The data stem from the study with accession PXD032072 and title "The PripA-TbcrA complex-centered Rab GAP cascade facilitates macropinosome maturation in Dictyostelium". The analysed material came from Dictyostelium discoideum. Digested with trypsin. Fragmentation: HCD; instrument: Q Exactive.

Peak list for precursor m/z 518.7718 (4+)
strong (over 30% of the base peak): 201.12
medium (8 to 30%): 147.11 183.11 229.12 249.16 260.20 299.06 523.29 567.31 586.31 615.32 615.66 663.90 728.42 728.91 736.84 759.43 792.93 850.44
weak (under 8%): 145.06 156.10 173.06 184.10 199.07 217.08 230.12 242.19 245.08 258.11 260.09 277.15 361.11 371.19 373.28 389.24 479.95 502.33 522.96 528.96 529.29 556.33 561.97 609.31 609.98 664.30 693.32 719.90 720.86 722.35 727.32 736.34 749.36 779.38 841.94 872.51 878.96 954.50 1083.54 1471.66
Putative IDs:
#1 DLSGN(+0.98)EESKRPENLEILK	95%
Elemental formula: C87H146N24O34 | Monoisotopic mass: 2071.0433 Da | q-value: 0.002 | Organism: Dictyostelium discoideum | Precursor neutral mass: 2071.058 Da | Stretches of unproven order: D1-L2, S8-K9, R10-L14
Identified fragments:
145.06 → internal SG
147.11 → y1
173.06 → internal GN(+0.98)
199.07 → internal ES-H2O
201.12 → a2
217.08 → internal ES
229.12 → b2
242.19 → y2-H2O
245.08 → internal N(+0.98)E
260.20 → y2
373.28 → y3
502.33 → y4
528.96 → y13+++
556.33 → y9++
567.31 → y14+++
586.31 → y15+++
615.32 → y16+++
615.66 → y16+++ isotope
663.90 → y11++
719.90 → y12-NH3++
728.42 → y12++
792.93 → y13++
841.94 → y14-NH3++
850.44 → y14++
878.96 → y15++